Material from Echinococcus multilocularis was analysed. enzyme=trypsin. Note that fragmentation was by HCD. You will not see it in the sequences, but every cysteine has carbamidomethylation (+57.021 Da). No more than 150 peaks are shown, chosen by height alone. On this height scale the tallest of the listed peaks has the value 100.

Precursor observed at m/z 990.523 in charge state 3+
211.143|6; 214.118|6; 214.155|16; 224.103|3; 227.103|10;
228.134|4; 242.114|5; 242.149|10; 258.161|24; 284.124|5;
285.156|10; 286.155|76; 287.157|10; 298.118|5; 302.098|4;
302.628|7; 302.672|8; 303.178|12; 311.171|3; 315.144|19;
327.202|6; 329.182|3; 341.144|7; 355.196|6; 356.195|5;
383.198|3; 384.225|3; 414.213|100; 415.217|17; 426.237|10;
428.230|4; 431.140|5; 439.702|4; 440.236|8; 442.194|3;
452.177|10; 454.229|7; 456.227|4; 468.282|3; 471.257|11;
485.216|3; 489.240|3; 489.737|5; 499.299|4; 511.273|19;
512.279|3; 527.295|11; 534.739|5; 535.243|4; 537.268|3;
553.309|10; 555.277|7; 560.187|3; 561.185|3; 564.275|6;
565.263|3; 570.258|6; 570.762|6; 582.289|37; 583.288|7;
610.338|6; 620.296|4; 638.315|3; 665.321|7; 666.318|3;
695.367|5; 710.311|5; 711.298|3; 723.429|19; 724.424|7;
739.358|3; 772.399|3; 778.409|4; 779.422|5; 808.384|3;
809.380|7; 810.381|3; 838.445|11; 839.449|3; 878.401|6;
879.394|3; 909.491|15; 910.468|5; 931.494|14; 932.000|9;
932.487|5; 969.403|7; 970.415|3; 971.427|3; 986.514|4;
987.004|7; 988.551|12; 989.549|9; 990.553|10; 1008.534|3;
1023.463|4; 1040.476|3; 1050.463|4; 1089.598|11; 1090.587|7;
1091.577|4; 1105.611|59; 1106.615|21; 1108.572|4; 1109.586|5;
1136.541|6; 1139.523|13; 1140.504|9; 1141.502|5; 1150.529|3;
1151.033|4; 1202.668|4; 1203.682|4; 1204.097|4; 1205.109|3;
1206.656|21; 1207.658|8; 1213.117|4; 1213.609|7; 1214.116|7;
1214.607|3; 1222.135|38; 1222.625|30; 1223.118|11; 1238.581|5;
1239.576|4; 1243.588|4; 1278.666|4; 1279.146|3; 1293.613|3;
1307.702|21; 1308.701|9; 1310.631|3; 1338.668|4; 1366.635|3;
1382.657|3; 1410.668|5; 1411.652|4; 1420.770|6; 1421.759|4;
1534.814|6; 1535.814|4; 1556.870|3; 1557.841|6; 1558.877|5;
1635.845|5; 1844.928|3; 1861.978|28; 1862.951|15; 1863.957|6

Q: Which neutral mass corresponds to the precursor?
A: Mass (neutral) 2968.547 Da, computed as (m/z − 1.00728) × 3.

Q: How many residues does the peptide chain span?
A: 27 residues in total.

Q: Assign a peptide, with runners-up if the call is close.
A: VWQIPEGGLQPETNLTTPVADLVAHQR
Match probability: 99%

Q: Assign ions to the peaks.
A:
414.213,b3
286.155,b2
1105.611,y10
1222.135,y23^2
582.289,internal PEGGLQ
1861.978,y17
258.161,a2
1307.702,y12
1206.656,y11
1106.615,y10 iso1
315.144,internal WQ
723.429,y6
511.273,y4
415.217,b3 iso1
214.155,internal QI-CO
909.491,y8
931.494,y17^2
303.178,y2
838.445,y7
527.295,b4
553.309,y10^2
227.103,internal PE
287.157,b2 iso1
242.149,internal QI
932.000,y17^2 iso1
1308.701,y12 iso1
1207.658,y11 iso1
440.236,y3
583.288,internal PEGGLQ iso1
1214.116,y23-H2O^2 iso2
555.277,internal PETNL
341.144,internal PEGG
1213.609,y23-H2O^2 iso1
987.004,y18-NH3^2
454.229,internal PEGGL
1534.814,y14
1420.770,y13
211.143,internal IP
610.338,y5
284.124,internal PEG
356.195,internal GGLQ
1535.814,y14 iso1
1213.117,y23-H2O^2
1278.666,y24^2
986.514,y18-H2O^2
228.134,internal NL
428.230,internal WQI
1108.572,b10
499.299,a4
1844.928,y17-NH3
1214.607,y23-H2O^2 iso3
311.171,internal TNL-H2O
442.194,internal PETN
512.279,y4 iso1
839.449,y7 iso1
329.182,internal TNL

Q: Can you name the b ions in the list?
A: b2, b3, b4 and b10.